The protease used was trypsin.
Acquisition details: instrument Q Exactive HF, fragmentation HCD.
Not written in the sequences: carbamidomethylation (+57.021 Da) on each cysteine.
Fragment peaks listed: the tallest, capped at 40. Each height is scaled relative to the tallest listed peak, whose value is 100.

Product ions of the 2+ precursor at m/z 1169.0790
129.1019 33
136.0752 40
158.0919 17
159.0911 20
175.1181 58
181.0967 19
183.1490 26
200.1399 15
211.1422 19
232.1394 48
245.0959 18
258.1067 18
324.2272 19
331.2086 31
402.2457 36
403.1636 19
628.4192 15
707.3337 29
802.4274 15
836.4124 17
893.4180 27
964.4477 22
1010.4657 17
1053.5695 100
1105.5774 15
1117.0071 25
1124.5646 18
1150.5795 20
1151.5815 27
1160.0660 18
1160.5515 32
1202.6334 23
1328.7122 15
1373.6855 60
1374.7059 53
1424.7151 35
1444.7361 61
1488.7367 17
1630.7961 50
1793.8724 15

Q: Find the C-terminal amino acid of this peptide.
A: The residue is arginine (R).

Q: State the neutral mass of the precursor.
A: Take the m/z, subtract 1.00728, multiply what remains by 2, and you get 2336.143 Da.

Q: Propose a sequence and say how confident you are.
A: KAQESYWAGNSTQEELLAVGR
Posterior probability: 0.99
Alternative assignments: n/a

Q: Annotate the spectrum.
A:
136.0752 immonium Y
158.0919 y1-NH3
159.0911 immonium W
175.1181 y1
200.1399 b2
232.1394 y2
258.1067 int(QE)
331.2086 y3
402.2457 y4
628.4192 y6
707.3337 b6
893.4180 b7
964.4477 b8
1160.0660 precursor-H2O^2+
1160.5515 precursor-NH3^2+
1202.6334 y11
1373.6855 y13
1444.7361 y14
1630.7961 y15
1793.8724 y16

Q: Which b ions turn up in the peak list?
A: b2, b6, b7 and b8.

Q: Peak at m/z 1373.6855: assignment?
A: For m/z 1373.6855, the assignment is y13: the last 13 residues (GNSTQEELLAVGR), charge 1+.

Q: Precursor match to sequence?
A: Calculation gives m/z 1169.0771, hence an error of +1.6 ppm.